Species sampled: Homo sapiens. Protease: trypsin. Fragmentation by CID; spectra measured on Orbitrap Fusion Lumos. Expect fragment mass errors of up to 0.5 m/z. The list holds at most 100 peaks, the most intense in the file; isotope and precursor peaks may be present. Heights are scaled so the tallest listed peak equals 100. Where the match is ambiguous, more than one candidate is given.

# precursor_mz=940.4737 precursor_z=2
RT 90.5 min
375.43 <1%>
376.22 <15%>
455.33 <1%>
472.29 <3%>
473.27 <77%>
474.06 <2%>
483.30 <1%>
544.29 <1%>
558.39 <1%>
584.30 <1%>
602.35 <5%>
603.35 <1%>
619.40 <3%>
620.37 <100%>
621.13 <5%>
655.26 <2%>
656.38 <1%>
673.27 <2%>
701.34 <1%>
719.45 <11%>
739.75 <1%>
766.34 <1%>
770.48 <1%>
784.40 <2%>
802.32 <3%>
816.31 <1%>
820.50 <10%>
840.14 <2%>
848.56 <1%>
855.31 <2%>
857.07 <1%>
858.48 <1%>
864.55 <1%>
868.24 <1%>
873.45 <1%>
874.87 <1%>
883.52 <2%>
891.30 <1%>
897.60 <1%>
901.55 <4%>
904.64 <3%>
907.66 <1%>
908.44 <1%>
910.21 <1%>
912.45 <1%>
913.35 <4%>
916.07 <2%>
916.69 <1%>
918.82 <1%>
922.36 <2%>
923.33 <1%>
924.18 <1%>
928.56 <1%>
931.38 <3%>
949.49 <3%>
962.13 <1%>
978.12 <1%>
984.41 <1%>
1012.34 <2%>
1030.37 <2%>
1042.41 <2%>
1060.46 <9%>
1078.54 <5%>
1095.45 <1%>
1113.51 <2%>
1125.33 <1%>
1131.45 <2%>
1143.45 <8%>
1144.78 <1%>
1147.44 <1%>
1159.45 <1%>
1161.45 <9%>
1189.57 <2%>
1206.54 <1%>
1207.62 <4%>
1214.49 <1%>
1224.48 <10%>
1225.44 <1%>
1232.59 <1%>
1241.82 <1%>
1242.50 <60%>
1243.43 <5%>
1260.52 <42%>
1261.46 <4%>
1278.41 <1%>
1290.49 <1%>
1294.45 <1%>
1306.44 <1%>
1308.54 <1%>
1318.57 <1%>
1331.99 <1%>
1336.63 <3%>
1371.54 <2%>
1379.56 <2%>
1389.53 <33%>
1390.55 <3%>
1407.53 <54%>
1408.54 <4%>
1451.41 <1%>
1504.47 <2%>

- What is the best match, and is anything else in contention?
  TEEIAEEEETVFPK(+229.16)
Est. probability: 0.99
Close rivals: none

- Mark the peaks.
  620.37 → y3
473.27 → y2
1242.50 → b11-H2O
1407.53 → b12 or y10
1260.52 → b11
1389.53 → b12-H2O
376.22 → y1
719.45 → y4
820.50 → y5
1161.45 → b10
1060.46 → b9
1143.45 → b10-H2O
602.35 → y3-H2O
1243.43 → b11-H2O isotope
1078.54 → y7
1207.62 → y8
1261.46 → b11 isotope
913.35 → b8-H2O
1336.63 → y9
949.49 → y6
802.32 → b7
931.38 → b8
1390.55 → b12-H2O isotope
1042.41 → b9-H2O

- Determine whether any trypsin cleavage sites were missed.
  Zero.

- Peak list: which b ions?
  b7, b8, b9, b10 and b11.

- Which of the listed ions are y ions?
  y1, y2, y3, y4, y5, y6, y7, y8 and y9.

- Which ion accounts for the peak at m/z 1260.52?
  m/z 1260.52 is assigned as b11, that is, the first 11 residues (TEEIAEEEETV), charge 1+.